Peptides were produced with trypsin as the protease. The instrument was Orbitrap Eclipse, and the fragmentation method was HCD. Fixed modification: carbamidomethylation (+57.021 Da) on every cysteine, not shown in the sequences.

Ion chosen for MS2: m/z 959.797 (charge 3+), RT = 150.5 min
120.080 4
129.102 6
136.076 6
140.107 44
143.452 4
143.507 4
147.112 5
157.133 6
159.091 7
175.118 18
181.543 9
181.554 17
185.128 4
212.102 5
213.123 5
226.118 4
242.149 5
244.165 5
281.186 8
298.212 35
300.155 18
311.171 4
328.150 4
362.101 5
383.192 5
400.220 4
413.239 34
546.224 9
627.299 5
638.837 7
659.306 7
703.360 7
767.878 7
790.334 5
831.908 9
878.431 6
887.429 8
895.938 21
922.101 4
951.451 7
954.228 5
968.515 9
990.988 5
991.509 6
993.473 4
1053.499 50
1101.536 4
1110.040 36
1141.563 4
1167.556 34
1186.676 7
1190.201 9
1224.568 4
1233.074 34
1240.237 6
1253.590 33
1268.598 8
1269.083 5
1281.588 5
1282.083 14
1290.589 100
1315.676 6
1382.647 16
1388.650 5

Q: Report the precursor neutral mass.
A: From (m/z − 1.00728) × 3 we get 2876.369 Da.

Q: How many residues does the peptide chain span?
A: Peptide length = 22 residues.

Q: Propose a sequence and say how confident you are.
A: IK(prop)DMDLWEQQEEERITTMQLER
Probability: 0.90
Also possible: none found

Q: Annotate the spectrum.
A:
mz,ion
1290.589,y20 2+
1053.499,y16 2+
1110.040,y17 2+
298.212,b2
413.239,b3
1233.074,y19 2+
1167.556,y18 2+
895.938,y14 2+
300.155,internal K(prop)D
175.118,y1
1382.647,y21 2+
1282.083,y20-NH3 2+
831.908,y13 2+
546.224,internal K(prop)DMD
281.186,b2-NH3
887.429,y14-NH3 2+
951.451,y15-H2O 2+
638.837,y10 2+
659.306,b5
703.360,y11 2+
159.091,Imm-W
767.878,y12 2+
878.431,y7
242.149,internal QL
1281.588,y20-H2O 2+
362.101,internal DMD
400.220,y3-NH3
1224.568,y19-NH3 2+
922.101,y21 3+